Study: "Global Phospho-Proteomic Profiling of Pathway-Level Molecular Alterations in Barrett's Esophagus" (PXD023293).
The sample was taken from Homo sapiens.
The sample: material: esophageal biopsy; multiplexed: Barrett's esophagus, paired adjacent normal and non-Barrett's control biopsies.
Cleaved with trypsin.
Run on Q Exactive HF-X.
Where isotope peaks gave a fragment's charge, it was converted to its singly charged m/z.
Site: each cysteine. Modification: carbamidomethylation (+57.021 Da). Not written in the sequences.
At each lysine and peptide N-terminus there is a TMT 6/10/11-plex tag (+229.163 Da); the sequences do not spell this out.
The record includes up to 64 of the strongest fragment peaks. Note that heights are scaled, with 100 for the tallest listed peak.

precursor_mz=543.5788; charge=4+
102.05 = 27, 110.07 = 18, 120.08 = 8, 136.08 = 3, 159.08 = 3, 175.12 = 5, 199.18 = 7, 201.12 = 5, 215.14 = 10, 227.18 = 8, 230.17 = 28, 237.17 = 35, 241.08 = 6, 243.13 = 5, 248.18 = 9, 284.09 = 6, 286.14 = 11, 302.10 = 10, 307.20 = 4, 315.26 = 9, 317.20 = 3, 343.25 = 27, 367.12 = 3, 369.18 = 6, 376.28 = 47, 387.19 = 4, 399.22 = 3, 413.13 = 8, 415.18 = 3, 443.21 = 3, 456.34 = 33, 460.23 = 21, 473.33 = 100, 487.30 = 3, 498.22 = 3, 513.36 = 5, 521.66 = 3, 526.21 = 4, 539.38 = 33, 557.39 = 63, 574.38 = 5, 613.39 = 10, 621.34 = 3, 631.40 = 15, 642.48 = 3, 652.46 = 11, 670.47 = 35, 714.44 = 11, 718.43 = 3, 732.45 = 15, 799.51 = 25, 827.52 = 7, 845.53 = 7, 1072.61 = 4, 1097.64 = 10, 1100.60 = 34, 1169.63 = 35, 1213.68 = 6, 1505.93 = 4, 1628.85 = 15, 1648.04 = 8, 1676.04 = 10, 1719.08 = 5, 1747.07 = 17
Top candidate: IITLEEGDIILTGTPK
Assignment confidence: 0.99
Competing matches: none
Molecular formula: C93[13C]8H173N19[15N]2O30
Monoisotopic mass: 2170.2866 Da
Error: -0.2 ppm
Explained intensity: 74%
Bonds covered: 13 of 15
Protein match: Oxaloacetate tautomerase FAHD1, mitochondrial (FAHD1, Q6P587)
Organism: Homo sapiens
Neutral mass: 2170.286 Da
Order not fixed by the main ion series: E6-D8
Matched peaks: 473.33: y2, 557.39: b3, 376.28: y1, 670.47: b4, 237.17: y2^2, 1100.60: b8, 456.34: b2, 539.38: b3-H2O, 230.17: intact tag, 343.25: b1, 102.05: imm. E, 799.51: b5, 631.40: y4, 732.45: y5, 286.14: internal GDI, 714.44: y5-H2O, 652.46: b4-H2O, 215.14: internal IT, 302.10: internal EGD, 613.39: y4-H2O, 315.26: a1, 227.18: internal II, 199.18: internal II-CO, 827.52: y6-H2O, 845.53: y6, 284.09: internal EGD-H2O, 1213.68: b9, 574.38: y3, 243.13: internal LE, 307.20: y4-H2O^2, 1072.61: a8, 159.08: internal TG, 642.48: a4, 415.18: internal EGDI, 399.22: internal GDII